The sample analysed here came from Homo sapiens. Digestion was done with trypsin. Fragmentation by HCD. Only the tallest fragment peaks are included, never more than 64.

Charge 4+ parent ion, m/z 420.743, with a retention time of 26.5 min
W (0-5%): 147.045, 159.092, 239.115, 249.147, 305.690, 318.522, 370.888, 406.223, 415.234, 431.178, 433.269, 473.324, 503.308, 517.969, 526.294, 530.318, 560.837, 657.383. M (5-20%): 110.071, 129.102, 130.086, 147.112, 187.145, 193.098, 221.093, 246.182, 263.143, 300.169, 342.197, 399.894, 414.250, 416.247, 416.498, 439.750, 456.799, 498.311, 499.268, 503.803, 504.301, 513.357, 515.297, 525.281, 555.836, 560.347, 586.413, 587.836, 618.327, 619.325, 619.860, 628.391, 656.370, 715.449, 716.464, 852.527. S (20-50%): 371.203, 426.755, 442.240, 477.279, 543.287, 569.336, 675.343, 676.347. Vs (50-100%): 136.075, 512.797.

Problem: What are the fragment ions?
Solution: y1 = 147.11, y2 = 246.18, y4 = 473.32, y6 = 715.45, y7^2 = 426.76, y8^2 = 477.28, y8^3 = 318.52, y9^2 = 512.80, y9^3 = 342.20, y10^2 = 569.34, y11^2 = 619.86, b2 = 300.17, b3 = 371.20, b4 = 442.24, b5 = 543.29, b6 = 656.37, y1-H2O = 129.10, y1-NH3 = 130.09, b5-H2O = 525.28, b5-H2O^2 = 263.14, b8-NH3^2 = 406.22, int. TH = 239.12, imm(H) = 110.07

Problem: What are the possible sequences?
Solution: (ac)-RTAATLATHELRAVK, 99%